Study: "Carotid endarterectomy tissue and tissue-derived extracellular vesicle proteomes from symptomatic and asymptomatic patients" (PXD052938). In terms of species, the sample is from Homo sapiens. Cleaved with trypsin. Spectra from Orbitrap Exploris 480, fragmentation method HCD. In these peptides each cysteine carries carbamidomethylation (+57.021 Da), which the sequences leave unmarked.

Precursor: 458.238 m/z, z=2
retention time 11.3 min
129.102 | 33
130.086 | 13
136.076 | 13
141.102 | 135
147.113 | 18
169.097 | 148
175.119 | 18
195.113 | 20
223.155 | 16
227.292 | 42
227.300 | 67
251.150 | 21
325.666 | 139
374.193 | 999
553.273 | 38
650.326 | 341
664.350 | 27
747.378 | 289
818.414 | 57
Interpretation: PAPPSYQR
Confidence in the match: very strong
Not ruled out: none close
Elemental formula: C41H62N12O12; Theoretical neutral mass: 914.4610 Da; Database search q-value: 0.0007; Protein: Sushi domain-containing protein 2 (SUSD2, Q9UGT4); Protein positions: 236-243; Organism: Homo sapiens; Stretches of unproven order: S5-Q7
Assignments: 175.119 y1, 553.273 y4, 650.326 y5, 325.666 y5^2+, 747.378 y6, 374.193 y6^2+, 818.414 y7, 169.097 b2, 141.102 a2, 195.113 internal PP, 136.076 imm. Y